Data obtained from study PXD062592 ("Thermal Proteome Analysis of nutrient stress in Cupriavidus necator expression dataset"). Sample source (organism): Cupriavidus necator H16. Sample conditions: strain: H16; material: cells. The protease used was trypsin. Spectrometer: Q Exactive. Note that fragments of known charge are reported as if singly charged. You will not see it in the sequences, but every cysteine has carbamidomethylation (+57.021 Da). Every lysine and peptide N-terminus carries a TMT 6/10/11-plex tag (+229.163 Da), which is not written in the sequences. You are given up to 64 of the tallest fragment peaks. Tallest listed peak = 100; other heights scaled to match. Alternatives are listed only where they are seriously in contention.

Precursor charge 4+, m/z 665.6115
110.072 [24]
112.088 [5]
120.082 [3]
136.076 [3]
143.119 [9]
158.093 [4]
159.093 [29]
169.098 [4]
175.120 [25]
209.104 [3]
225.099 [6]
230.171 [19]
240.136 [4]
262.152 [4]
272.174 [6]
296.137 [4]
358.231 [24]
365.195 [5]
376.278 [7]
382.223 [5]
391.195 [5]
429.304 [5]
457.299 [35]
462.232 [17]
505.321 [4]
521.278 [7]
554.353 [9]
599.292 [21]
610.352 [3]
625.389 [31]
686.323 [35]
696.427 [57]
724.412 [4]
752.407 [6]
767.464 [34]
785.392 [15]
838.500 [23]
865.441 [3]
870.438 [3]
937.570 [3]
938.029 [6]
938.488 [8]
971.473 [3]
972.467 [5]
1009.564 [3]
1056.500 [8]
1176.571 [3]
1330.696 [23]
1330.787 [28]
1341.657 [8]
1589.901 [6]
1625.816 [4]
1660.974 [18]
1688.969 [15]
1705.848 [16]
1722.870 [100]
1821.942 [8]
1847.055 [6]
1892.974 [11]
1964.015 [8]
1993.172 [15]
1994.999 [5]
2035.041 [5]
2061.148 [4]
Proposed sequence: QVPAAAAVPGARPSSVWVSHASER [near certain]
Molecular formula: C114[13C]4H188N35[15N]O34
Mass error: -0.9 ppm
Share of listed intensity explained: 80%
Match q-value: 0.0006
Source protein: 3-hydroxyacyl-CoA dehydrogenase (paaH2, Q0KCM8)
Order not shown by the fragments: G10-R12, P13-S15, S22-E23
What each peak is: 110.072 = imm H | 112.088 = imm R-NH3 | 158.093 = y1-NH3 | 159.093 = imm W | 169.098 = internal PA | 175.120 = y1 | 209.104 = internal HA | 225.099 = internal SH | 230.171 = intact tag | 240.136 = internal PAA | 296.137 = internal SHA | 358.231 = b1 | 382.223 = internal PGAR | 391.195 = y3 | 429.304 = a2 | 457.299 = b2 | 462.232 = y4 | 554.353 = b3 | 599.292 = y5 | 625.389 = b4 | 686.323 = y6 | 696.427 = b5 | 767.464 = b6 | 785.392 = y7 | 838.500 = b7 | 937.570 = b8 | 938.029 = b17^2 | 938.488 = y18-NH3^2 | 971.473 = y8 | 1341.657 = y12 | 1589.901 = b15 | 1625.816 = y15 | 1660.974 = a16 | 1688.969 = b16 | 1705.848 = y16-NH3 | 1722.870 = y16 | 1821.942 = y17 | 1892.974 = y18 | 1964.015 = y19 | 2035.041 = y20 | 2061.148 = b19